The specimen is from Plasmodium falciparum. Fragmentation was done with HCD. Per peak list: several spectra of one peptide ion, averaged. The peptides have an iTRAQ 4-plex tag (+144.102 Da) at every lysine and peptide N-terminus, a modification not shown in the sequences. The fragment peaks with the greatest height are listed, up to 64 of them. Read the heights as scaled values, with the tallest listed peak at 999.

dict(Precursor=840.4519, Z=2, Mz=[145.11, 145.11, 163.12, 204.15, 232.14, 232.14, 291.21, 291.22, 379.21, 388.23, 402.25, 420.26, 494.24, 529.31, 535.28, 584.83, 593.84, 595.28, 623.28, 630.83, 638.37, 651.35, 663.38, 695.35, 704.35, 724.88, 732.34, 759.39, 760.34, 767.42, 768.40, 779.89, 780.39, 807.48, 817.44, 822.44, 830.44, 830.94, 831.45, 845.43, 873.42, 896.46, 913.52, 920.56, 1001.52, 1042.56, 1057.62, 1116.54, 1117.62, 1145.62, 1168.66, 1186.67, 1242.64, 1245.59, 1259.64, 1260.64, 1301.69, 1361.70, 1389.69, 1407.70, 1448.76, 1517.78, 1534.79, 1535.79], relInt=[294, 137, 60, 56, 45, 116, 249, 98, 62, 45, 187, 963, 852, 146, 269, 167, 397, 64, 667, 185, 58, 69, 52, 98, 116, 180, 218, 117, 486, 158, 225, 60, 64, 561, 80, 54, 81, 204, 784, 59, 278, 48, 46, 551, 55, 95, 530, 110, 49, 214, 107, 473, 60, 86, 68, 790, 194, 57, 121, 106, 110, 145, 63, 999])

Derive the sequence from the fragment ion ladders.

Given a precursor m/z of 840.4519 and a charge of 2+, the neutral mass equals 1678.889 Da.

y-ion series, C-terminus onward, starting at 19.018 (water plus a proton):
y1 291.21: +272.19 = K(+144.10)
y2 420.26: +129.05 = E
y3 535.28: +115.02 = D
y4 807.48: +272.20 = K(+144.10)
y5 920.56: +113.08 = L/I
y6 1057.62: +137.06 = H
y7 1186.67: +129.05 = E
y8 1301.69: +115.02 = D
y9 1448.76: +147.07 = F
Spacing between the final y ion and MH+: 231.14 = S with the terminal +144.10

b ions in order from the N-terminus, measured from a proton (1.007):
b1 232.14: +231.13 = S with the terminal +144.10
b2 379.21: +147.07 = F
b3 494.24: +115.03 = D
b4 623.28: +129.04 = E
b5 760.34: +137.06 = H
b6 873.42: +113.08 = L/I
b7 1145.62: +272.20 = K(+144.10)
b8 1260.64: +115.02 = D
b9 1389.69: +129.05 = E
Remainder from the last b ion to MH+ minus water: 272.20 = K(+144.10)

The peptide in the match is SFDEHLKDEK, at 1678.889 Da by calculation. Note that the steps do not separate L from I.

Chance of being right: 99%
Fragment annotation:
145.11,cleaved tag
204.15,a1
232.14,b1
291.21,y1
379.21,b2
388.23,int KD
402.25,y2-H2O
420.26,y2
494.24,b3
529.31,y6++
535.28,y3
584.83,y7-H2O++
593.84,y7++
595.28,a4
623.28,b4
630.83,b8++
638.37,int HLKD
651.35,y8++
695.35,b9++
724.88,y9++
732.34,a5
760.34,b5
807.48,y4
831.45,precursor-H2O++
845.43,a6
873.42,b6
920.56,y5
1057.62,y6
1117.62,a7
1145.62,b7
1168.66,y7-H2O
1186.67,y7
1242.64,b8-H2O
1260.64,b8
1301.69,y8
1361.70,a9
1389.69,b9
1448.76,y9